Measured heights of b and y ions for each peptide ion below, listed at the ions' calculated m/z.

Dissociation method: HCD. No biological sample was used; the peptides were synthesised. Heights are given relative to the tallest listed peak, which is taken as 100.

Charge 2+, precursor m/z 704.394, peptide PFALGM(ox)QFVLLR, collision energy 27
> 175.119,16% y1+
> 245.128,60% b2+
> 288.203,12% y2+
> 316.166,100% b3+
> 401.287,14% y3+
> 429.250,25% b4+
> 461.763,2% y7++
> 486.271,6% b5+
> 490.273,4% y8++
> 500.355,11% y4+
> 546.815,7% y9++
> 582.334,12% y10++
> 633.307,4% b6+
> 647.424,11% y5+
> 655.868,19% y11++
> 761.365,4% b7+
> 775.482,16% y6+
> 908.433,5% b8+
> 922.518,15% y7+
> 979.539,96% y8+
> 1007.502,9% b9+
> 1092.623,48% y9+
> 1120.586,6% b10+
> 1163.661,62% y10+
> 1233.670,5% b11+
> 1310.729,13% y11+

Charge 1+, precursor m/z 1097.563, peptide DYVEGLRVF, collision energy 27
> 279.098,3% b2+
> 378.166,4% b3+
> 507.209,2% b4+
> 564.230,6% b5+
> 591.361,37% y5+
> 677.314,6% b6+
> 720.404,2% y6+
> 819.472,2% y7+
> 833.415,22% b7+
> 932.484,19% b8+
> 982.536,100% y8+

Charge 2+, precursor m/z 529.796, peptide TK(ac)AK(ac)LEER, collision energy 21
> 175.119,5% y1+
> 272.160,56% b2+
> 304.162,12% y2+
> 343.198,16% b3+
> 394.219,2% y6++
> 433.204,10% y3+
> 479.272,14% y7++
> 513.303,10% b4+
> 546.288,17% y4+
> 626.387,6% b5+
> 716.394,25% y5+
> 755.430,6% b6+
> 787.431,100% y6+
> 884.472,2% b7+
> 957.536,2% y7+

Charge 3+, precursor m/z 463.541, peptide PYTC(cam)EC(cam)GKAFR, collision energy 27
> 175.119,3% y1+
> 261.123,9% b2+
> 289.674,1% y5++
> 322.187,3% y2+
> 362.171,2% b3+
> 369.689,6% y6++
> 393.224,12% y3+
> 434.211,3% y7++
> 514.226,27% y8++
> 521.319,3% y4+
> 522.202,1% b4+
> 564.750,100% y9++
> 578.341,9% y5+
> 646.282,84% y10++
> 651.244,2% b5+
> 738.372,11% y6+
> 867.414,10% y7+
> 1027.445,7% y8+

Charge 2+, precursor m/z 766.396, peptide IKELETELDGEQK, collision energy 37
> 147.113,18% y1+
> 242.186,43% b2+
> 275.171,39% y2+
> 371.229,74% b3+
> 404.214,7% y3+
> 461.235,100% y4+
> 484.313,6% b4+
> 576.262,51% y5+
> 613.356,6% b5+
> 629.314,2% b11++
> 689.346,39% y6+
> 709.854,12% y12++
> 818.389,21% y7+
> 843.446,7% b7+
> 919.437,44% y8+
> 956.530,2% b8+
> 1048.479,31% y9+
> 1071.557,3% b9+
> 1161.563,36% y10+
> 1257.621,3% b11+
> 1290.606,40% y11+

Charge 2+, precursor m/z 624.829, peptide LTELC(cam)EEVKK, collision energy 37
> 147.113,39% y1+
> 215.139,79% b2+
> 275.208,74% y2+
> 344.182,31% b3+
> 374.276,44% y3+
> 396.700,11% y6++
> 453.242,16% y7++
> 457.266,4% b4+
> 503.319,31% y4+
> 517.763,6% y8++
> 568.287,15% y9++
> 632.361,38% y5+
> 792.392,100% y6+
> 905.476,80% y7+
> 1034.519,59% y8+
> 1135.566,35% y9+

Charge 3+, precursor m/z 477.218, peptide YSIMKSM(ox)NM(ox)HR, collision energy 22
> 251.103,25% b2+
> 468.213,10% y7++
> 533.733,48% y8++
> 590.275,100% y9++
> 633.791,95% y10++
> 807.324,2% y6+

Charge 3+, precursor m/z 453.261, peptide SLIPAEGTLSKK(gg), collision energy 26
> 201.123,32% b2+
> 261.156,4% y1+
> 314.207,8% b3+
> 389.251,2% y2+
> 476.283,9% y3+
> 522.788,100% y9++
> 579.330,19% y10++
> 589.367,6% y4+
> 690.414,3% y5+
> 747.436,9% y6+
> 876.479,11% y7+
> 947.516,7% y8+

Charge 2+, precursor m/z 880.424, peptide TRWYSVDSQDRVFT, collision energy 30
> 258.156,21% b2+
> 267.134,8% y2+
> 444.235,4% b3+
> 522.303,48% y4+
> 607.299,7% b4+
> 637.330,3% y5+
> 694.331,4% b5+
> 697.826,25% b11++
> 747.360,8% b12++
> 765.389,8% y6+
> 793.399,11% b6+
> 820.894,29% b13++
> 829.900,69% y13++
> 852.421,100% y7+
> 908.426,95% b7+
> 967.448,15% y8+
> 995.458,4% b8+
> 1066.516,7% y9+
> 1123.517,3% b9+
> 1153.548,15% y10+
> 1238.544,30% b10+
> 1316.612,10% y11+
> 1502.691,15% y12+

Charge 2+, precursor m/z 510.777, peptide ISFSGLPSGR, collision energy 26
> 175.119,4% y1+
> 201.123,39% b2+
> 232.140,1% y2+
> 319.172,3% y3+
> 348.192,4% b3+
> 410.719,30% y8++
> 416.225,100% y4+
> 435.224,10% b4+
> 454.235,4% y9++
> 492.245,11% b5+
> 529.309,14% y5+
> 586.331,60% y6+
> 605.329,7% b6+
> 673.363,80% y7+
> 820.431,80% y8+
> 907.463,64% y9+